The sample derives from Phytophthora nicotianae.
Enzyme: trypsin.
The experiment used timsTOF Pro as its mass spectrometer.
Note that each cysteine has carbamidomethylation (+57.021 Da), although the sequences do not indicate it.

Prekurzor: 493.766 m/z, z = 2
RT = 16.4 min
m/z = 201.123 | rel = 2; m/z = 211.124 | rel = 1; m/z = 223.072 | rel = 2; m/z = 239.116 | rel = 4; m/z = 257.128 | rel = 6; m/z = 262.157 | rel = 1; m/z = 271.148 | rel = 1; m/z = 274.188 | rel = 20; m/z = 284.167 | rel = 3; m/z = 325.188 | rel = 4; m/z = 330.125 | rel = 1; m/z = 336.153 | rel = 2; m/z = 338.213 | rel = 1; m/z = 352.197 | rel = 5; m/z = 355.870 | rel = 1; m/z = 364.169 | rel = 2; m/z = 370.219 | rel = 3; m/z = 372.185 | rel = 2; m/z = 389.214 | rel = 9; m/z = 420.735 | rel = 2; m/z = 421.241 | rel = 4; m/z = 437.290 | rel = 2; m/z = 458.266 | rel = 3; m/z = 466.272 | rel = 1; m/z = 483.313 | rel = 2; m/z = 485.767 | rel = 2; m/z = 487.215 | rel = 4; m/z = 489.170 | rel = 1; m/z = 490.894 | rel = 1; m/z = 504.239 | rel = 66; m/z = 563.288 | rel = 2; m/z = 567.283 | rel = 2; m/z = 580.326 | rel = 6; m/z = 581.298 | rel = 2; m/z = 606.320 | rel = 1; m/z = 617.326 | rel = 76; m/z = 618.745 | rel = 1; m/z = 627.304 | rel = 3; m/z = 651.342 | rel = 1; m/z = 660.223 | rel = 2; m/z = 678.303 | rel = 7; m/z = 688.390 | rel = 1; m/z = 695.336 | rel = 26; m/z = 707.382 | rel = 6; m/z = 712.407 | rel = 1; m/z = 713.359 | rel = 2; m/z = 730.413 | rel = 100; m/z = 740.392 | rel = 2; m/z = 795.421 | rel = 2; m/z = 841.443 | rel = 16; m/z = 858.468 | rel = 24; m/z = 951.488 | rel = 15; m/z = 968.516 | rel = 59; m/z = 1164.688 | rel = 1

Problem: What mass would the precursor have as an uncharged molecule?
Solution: From (m/z − 1.00728) × 2 we get 985.517 Da.

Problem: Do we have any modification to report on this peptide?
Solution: None.

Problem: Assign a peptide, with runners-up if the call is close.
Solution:
- QQLIDDVR: 99%

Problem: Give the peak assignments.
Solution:
730.413 → y6
617.326 → y5
504.239 → y4
695.336 → b6-H2O
858.468 → y7
274.188 → y2
841.443 → y7-NH3
389.214 → y3
257.128 → b2
352.197 → b3-H2O
487.215 → y4-NH3
239.116 → b2-H2O
372.185 → y3-NH3
713.359 → b6
581.298 → b5-NH3
420.735 → y7-H2O²⁺
466.272 → b4-NH3
712.407 → y6-H2O

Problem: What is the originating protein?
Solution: 6-phosphogluconate dehydrogenase, decarboxylating (L917_08051, W2LB39), residues 355 to 362 (shared; other genes: 2).